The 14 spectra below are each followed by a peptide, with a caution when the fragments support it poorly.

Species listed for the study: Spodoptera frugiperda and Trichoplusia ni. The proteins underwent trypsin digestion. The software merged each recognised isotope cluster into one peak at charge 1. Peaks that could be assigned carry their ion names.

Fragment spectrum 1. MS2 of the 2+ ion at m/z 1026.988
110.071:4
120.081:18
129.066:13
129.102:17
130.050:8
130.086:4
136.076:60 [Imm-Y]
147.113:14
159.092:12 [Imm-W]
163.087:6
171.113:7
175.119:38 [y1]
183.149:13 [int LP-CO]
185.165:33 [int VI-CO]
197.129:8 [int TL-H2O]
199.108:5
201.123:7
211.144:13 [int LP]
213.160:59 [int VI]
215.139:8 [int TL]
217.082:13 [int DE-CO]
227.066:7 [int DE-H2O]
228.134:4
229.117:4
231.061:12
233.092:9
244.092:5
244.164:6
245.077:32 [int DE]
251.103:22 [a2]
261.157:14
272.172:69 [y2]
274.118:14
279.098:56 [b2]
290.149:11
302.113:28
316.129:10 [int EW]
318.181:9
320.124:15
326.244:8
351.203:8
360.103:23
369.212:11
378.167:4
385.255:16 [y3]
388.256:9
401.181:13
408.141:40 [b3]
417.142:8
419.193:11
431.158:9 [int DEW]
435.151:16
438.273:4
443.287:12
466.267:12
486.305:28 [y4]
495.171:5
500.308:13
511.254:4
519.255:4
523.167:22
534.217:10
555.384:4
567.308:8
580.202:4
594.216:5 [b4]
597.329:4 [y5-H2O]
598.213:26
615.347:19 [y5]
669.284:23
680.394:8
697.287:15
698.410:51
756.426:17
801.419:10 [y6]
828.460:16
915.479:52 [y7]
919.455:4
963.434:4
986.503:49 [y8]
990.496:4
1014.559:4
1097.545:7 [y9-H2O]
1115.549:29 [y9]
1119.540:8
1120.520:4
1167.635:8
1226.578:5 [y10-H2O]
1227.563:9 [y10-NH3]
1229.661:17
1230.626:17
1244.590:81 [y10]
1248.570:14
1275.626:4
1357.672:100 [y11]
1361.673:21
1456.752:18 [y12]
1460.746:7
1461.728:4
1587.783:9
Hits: {"YDEWVIEEANWETLPR isolated at M+3": "99%"}
Elemental formula: C94H132N22O30
Species: Spodoptera frugiperda

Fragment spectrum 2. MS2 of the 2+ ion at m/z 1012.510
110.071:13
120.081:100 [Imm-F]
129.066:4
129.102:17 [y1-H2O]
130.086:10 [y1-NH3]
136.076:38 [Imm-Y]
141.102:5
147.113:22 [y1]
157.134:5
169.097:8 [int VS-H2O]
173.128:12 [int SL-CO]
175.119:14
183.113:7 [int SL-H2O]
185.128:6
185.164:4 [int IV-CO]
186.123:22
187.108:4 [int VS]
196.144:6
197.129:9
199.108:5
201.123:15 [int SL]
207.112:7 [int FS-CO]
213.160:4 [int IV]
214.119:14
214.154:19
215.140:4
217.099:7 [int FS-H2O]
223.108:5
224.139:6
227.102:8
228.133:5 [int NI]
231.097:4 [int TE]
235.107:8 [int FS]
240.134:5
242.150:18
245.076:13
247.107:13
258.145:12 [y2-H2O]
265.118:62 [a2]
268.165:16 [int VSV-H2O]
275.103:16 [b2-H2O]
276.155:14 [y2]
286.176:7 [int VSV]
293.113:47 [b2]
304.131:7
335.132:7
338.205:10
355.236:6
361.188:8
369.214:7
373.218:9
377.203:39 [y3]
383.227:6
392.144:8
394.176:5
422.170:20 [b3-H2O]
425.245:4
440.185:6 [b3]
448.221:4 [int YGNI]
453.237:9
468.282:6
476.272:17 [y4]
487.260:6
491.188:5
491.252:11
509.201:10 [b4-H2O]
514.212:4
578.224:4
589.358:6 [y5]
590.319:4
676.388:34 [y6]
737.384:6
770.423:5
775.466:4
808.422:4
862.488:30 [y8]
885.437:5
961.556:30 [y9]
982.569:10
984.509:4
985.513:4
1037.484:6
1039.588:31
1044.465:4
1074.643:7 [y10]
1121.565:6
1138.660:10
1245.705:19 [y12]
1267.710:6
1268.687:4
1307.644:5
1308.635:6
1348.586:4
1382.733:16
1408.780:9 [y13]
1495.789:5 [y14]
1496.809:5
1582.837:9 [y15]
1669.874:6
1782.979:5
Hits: {"EYFSSYGNIVSVSLVTEK isolated at M+2": "99%"}
Elemental formula: C92H140N20O31

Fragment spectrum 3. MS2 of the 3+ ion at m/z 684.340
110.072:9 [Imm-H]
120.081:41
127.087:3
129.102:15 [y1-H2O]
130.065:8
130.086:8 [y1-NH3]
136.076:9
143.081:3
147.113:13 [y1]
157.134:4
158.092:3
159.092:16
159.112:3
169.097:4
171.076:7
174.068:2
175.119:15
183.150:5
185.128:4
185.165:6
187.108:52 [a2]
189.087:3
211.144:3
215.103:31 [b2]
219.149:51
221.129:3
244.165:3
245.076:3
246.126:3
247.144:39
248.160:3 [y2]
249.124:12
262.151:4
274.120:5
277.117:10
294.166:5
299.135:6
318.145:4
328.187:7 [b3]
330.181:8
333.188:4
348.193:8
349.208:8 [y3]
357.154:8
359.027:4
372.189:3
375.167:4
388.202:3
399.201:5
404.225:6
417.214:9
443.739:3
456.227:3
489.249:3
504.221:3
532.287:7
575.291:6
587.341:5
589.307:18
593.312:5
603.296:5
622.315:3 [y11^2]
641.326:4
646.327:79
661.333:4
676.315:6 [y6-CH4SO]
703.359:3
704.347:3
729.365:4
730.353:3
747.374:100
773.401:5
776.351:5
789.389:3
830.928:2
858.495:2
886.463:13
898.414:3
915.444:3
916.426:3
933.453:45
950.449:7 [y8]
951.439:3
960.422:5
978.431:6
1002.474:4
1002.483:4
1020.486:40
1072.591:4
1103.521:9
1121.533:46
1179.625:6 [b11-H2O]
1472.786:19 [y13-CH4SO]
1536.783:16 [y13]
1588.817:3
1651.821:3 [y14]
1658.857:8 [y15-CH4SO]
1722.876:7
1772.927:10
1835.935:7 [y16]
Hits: {"DVLADHRPPVPIM(ox)EDTTK isolated at M+1": "60%"}

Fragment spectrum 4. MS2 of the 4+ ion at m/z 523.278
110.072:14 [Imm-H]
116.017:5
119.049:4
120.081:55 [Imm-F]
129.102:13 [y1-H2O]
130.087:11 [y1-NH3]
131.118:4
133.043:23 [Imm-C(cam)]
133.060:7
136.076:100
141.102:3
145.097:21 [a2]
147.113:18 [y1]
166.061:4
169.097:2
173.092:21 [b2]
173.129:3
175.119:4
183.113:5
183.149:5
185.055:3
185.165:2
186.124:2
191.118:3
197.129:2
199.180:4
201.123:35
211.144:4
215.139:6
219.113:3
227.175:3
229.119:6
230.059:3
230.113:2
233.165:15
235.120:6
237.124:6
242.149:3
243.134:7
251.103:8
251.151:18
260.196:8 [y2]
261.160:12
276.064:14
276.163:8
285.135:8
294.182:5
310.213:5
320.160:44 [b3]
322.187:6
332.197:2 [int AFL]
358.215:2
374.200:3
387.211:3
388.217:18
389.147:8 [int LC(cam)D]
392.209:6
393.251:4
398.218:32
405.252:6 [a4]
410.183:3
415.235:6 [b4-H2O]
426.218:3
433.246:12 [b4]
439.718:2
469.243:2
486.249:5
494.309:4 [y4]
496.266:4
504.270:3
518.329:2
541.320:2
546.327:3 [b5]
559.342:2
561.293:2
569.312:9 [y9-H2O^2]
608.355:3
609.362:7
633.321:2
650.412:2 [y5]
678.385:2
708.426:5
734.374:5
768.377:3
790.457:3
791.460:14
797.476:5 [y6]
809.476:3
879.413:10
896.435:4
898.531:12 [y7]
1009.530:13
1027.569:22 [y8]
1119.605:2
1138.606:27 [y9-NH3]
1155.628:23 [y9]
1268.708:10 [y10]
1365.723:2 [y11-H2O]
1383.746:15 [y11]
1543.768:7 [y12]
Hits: {"TAFLLC(cam)DIQETFRPHIK isolated at M+1": "99%"}
Elemental formula: C95H149N25O26S
Species: Spodoptera frugiperda

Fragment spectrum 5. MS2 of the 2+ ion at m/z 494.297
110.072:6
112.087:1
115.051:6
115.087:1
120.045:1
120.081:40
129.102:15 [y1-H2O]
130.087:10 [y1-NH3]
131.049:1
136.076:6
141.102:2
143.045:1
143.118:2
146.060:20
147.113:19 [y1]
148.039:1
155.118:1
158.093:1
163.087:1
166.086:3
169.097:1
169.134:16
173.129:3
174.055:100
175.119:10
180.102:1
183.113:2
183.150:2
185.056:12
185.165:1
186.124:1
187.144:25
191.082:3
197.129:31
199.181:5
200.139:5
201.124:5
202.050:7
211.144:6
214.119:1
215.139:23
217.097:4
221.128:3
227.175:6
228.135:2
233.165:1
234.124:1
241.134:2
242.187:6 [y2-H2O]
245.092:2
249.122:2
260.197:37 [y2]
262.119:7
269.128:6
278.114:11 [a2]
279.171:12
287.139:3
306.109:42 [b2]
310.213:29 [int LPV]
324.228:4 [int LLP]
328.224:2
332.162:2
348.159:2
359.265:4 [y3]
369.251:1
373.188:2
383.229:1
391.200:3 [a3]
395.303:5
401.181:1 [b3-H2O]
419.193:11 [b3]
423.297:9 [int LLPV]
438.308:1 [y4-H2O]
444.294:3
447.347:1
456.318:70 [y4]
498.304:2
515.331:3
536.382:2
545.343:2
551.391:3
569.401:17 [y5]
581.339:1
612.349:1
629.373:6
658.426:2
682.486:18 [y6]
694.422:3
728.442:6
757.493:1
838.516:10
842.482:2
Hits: {"SW(diox)LLPVLK": "90%"}
Elemental formula: C48H78N10O12

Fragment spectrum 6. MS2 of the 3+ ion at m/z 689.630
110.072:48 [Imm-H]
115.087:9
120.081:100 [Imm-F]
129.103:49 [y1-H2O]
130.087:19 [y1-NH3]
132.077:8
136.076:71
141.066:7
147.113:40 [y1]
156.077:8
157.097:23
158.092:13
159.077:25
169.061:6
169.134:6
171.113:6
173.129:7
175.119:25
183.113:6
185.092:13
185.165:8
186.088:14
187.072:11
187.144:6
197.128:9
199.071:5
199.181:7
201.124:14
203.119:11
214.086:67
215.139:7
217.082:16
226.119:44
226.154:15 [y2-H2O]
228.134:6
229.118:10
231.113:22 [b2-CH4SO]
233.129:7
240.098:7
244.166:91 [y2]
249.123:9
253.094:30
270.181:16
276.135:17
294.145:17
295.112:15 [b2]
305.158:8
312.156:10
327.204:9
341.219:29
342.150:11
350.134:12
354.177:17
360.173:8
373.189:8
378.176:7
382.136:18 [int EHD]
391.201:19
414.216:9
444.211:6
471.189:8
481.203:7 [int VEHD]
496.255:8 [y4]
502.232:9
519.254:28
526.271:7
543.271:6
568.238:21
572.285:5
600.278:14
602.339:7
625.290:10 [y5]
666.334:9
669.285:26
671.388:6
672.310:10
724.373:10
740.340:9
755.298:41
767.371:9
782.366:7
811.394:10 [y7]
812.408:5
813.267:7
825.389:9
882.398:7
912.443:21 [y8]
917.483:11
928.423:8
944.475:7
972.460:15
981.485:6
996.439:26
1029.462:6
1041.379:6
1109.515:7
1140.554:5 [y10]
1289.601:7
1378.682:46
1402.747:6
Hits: {"FM(ox)NC(cam)DELDITSVEHDPK isolated at M+1": "50%", "FM(ox)N(deam)C(cam)DELDITSVEHDPK": "40%"}
A deamidated peptide is hard to tell from a heavier isotope of the unmodified one.

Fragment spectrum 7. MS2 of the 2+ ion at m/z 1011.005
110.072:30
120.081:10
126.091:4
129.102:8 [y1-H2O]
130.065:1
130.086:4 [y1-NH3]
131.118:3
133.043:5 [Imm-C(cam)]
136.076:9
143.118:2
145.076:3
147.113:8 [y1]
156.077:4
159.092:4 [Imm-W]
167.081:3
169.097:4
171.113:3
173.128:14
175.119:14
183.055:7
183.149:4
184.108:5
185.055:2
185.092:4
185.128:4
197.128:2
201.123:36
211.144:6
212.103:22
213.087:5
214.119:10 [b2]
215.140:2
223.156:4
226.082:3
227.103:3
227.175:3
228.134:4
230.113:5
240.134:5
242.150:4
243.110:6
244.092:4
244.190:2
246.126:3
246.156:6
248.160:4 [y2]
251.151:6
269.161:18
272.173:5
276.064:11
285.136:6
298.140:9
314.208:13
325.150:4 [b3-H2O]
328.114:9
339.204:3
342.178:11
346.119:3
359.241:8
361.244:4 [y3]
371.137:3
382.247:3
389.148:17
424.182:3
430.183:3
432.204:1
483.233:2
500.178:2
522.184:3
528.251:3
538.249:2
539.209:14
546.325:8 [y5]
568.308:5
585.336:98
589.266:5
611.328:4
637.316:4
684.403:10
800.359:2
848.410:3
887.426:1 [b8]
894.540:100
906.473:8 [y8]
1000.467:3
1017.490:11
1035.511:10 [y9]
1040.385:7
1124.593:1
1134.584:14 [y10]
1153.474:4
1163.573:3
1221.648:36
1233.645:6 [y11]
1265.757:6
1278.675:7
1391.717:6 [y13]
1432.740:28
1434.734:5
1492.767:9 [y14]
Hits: {"VNQ(deam)WTSAVVESC(cam)LGQLTK": "50%", "VNQWTSAVVESC(cam)LGQLTK isolated at M+1": "20%", "VN(deam)QWTSAVVESC(cam)LGQLTK": "20%"}
A deamidated peptide is hard to tell from a heavier isotope of the unmodified one.
Species: Spodoptera frugiperda

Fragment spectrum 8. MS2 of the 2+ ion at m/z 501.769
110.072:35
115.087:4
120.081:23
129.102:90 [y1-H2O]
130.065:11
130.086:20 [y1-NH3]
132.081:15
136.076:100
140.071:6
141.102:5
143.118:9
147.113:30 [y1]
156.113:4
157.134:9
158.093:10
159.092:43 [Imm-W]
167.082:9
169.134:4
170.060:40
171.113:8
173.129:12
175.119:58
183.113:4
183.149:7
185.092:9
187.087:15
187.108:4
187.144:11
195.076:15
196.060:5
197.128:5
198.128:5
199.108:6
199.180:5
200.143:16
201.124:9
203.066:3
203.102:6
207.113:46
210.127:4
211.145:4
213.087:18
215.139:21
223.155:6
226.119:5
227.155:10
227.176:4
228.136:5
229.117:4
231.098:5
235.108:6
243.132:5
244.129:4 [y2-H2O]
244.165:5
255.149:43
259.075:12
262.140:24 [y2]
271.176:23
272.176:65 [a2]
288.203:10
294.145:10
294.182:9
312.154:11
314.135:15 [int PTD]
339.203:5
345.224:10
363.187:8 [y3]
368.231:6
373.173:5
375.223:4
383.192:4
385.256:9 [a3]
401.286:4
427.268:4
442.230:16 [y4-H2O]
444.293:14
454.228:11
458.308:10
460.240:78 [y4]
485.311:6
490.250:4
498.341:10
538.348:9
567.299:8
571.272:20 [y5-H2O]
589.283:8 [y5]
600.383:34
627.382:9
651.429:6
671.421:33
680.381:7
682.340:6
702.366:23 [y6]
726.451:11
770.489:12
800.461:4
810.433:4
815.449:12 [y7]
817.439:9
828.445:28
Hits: {"WIIEPTDK isolated at M+1": "50%", "WILEPTDK isolated at M+1": "50%"}
These differ only by I and L, which have the same mass.

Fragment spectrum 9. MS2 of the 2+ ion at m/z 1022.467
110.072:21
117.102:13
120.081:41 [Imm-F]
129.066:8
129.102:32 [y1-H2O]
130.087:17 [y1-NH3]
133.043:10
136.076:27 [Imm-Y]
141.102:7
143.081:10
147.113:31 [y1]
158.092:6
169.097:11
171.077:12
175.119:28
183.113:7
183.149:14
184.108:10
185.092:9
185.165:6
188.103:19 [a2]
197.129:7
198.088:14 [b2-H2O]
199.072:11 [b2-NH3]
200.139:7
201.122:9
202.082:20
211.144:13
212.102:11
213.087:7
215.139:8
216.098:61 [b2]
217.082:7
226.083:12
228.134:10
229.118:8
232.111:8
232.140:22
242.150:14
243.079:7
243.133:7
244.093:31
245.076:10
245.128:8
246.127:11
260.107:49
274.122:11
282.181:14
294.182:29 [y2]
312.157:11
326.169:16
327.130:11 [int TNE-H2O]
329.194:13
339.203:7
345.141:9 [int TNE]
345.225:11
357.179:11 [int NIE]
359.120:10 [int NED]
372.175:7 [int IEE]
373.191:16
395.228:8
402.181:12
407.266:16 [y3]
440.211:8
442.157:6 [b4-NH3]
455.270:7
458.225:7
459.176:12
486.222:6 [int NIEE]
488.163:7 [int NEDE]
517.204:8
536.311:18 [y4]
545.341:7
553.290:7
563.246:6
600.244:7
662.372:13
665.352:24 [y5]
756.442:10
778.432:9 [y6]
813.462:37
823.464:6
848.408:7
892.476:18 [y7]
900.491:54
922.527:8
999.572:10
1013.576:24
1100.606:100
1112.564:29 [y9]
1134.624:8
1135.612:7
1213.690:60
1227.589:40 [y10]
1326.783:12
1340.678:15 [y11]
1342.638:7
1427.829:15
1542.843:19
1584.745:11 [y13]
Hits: {"NTNEDEIDGYNIEELFK isolated at M+1": "90%", "NTENDEIDGYNIEELFK isolated at M+1": "10%"}
These differ by one swap of neighbours.
Elemental formula: C88H131N21O35

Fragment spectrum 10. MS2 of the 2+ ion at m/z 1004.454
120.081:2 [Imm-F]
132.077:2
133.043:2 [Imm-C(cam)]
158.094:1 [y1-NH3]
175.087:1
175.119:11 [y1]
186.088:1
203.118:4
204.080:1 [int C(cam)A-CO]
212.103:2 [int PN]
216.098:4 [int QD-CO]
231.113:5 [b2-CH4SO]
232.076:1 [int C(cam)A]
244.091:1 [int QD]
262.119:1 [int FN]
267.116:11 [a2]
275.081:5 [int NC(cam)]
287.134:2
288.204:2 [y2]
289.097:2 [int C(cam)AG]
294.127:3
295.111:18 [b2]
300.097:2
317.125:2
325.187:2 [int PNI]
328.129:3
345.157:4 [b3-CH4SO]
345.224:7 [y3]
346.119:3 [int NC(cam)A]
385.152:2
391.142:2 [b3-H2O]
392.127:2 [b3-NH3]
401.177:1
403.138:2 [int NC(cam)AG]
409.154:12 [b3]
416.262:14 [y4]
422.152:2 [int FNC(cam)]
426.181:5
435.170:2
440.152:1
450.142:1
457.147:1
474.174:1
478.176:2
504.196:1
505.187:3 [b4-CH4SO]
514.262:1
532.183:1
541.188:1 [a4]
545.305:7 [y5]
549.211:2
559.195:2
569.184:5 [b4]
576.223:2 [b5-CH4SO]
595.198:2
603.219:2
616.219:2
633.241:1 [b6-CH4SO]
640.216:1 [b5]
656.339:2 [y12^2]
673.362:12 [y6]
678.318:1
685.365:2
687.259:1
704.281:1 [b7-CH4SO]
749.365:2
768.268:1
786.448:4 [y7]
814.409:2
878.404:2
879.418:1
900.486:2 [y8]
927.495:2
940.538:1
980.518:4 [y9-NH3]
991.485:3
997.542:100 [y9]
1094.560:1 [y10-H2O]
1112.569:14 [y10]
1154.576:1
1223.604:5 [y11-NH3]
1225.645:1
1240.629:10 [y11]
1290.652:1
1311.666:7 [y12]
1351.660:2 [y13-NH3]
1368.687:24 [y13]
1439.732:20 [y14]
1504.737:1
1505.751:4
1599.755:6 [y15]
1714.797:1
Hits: {"M(ox)FNC(cam)AGAQDPNIQEAGIR": "99%"}
Elemental formula: C82H130N26O29S2

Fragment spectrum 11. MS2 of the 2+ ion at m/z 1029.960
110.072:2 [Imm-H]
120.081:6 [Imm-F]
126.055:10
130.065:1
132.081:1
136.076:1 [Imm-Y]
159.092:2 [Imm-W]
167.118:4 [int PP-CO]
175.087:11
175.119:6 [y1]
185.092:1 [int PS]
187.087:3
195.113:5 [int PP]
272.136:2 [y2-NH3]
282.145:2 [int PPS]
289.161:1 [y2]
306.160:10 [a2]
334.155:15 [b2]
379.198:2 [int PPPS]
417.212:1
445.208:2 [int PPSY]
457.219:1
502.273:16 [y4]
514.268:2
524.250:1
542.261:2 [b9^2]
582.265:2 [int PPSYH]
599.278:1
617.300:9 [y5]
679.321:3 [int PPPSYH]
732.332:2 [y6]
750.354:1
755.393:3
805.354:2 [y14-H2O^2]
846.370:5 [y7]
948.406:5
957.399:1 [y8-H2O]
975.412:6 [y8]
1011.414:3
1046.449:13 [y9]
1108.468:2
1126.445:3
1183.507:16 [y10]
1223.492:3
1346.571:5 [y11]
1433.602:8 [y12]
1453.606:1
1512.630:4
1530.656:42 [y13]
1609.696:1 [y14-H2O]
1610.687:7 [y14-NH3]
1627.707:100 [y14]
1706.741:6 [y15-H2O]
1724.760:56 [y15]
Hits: {"FWPPPSYHAENDDNVNR isolated at M+1": "99%"}
Elemental formula: C92H124N26O29

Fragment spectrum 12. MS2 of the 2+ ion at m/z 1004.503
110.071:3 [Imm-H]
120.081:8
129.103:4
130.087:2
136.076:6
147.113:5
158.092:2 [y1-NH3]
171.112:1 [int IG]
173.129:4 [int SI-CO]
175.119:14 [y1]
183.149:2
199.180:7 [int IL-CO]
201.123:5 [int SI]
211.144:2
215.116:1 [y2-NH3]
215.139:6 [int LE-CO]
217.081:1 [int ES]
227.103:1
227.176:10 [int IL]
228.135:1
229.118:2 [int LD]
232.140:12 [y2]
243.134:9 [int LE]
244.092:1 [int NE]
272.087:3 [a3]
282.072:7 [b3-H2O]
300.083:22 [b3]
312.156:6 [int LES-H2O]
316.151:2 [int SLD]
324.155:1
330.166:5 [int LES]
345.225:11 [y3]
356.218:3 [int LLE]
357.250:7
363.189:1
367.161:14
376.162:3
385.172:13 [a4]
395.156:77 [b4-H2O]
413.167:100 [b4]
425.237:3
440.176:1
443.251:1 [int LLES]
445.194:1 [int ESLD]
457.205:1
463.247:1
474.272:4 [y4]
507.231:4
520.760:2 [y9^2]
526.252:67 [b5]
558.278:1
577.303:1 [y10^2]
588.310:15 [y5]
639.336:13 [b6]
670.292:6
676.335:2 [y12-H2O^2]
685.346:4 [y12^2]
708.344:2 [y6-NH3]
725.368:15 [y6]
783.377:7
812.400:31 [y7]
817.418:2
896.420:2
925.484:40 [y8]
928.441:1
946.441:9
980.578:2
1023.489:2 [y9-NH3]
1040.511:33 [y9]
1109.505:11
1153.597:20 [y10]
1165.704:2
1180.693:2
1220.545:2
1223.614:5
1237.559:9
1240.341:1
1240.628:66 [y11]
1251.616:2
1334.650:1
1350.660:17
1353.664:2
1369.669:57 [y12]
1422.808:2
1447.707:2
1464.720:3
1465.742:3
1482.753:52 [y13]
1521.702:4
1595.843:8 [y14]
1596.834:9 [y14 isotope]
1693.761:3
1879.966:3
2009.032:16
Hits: {"DN(-nh3)SILLESLDLSHNEIGR": "45%", "DN(-nh3)SLLLESLDLSHNEIGR": "25%"}
These differ only by I and L, which have the same mass.

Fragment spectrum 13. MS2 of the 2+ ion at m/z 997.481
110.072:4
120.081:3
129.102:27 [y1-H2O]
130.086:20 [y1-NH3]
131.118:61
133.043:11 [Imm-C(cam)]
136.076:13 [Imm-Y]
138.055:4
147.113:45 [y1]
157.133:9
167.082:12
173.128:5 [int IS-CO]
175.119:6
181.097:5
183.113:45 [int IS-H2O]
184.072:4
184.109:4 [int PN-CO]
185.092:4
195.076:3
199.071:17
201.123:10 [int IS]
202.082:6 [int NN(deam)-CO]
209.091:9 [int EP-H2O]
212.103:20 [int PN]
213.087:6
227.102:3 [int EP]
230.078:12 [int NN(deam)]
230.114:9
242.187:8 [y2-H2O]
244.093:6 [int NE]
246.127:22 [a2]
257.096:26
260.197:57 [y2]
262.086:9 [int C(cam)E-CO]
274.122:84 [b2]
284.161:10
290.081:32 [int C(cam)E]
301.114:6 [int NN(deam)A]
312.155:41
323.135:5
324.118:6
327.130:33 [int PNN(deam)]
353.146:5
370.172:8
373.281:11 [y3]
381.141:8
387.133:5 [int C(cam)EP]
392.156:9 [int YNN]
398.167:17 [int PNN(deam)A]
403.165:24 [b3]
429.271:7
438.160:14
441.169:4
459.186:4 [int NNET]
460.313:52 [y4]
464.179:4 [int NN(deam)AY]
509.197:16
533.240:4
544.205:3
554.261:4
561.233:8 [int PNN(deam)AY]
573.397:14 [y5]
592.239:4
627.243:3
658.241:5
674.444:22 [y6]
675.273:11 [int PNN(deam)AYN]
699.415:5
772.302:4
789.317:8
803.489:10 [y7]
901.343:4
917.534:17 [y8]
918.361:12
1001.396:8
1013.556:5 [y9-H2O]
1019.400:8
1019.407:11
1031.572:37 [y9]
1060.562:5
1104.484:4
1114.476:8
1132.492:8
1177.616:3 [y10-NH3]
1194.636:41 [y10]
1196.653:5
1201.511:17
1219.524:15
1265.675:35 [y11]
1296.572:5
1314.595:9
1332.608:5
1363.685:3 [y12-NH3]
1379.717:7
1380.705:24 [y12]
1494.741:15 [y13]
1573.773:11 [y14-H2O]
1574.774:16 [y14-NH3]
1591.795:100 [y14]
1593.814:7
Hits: {"LC(cam)EPNN(deam)AYNNETISILK": "85%", "LC(cam)EPN(deam)NAYNNETISILK": "15%"}
These differ only in where the modification sits.
Elemental formula: C85H136N22O31S
Species: Spodoptera frugiperda

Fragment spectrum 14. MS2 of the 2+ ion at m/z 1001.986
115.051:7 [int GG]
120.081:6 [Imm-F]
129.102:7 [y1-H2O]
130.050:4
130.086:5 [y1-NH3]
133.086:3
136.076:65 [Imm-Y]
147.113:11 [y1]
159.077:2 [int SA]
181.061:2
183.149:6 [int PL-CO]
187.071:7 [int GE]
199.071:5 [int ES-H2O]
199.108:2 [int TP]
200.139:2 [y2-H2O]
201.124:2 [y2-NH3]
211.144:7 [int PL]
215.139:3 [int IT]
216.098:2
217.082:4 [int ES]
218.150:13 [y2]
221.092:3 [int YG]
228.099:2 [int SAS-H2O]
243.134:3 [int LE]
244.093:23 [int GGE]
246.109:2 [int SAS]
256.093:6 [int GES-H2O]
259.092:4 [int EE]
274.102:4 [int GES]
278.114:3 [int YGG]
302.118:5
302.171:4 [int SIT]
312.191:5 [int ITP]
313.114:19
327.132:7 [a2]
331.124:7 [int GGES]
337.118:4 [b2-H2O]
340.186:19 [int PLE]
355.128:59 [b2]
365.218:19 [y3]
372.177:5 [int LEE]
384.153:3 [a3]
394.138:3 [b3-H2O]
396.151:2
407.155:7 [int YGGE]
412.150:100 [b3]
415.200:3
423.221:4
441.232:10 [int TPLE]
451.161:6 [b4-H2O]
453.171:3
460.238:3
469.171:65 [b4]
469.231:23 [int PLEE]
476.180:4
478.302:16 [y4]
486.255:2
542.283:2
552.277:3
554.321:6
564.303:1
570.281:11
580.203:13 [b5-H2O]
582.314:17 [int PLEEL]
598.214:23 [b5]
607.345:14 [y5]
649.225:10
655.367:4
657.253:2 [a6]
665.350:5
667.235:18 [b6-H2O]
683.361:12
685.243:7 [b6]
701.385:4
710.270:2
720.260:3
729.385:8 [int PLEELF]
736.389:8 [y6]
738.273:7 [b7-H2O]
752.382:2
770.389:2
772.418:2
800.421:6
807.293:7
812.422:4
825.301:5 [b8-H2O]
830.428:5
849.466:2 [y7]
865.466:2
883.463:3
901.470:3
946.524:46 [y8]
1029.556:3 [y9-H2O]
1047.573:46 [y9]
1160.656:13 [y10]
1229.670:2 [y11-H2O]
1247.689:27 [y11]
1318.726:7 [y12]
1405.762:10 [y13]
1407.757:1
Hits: {"(fo)-YYGGESASITPLEELFAK": "90%"}
Elemental formula: C92H135N19O31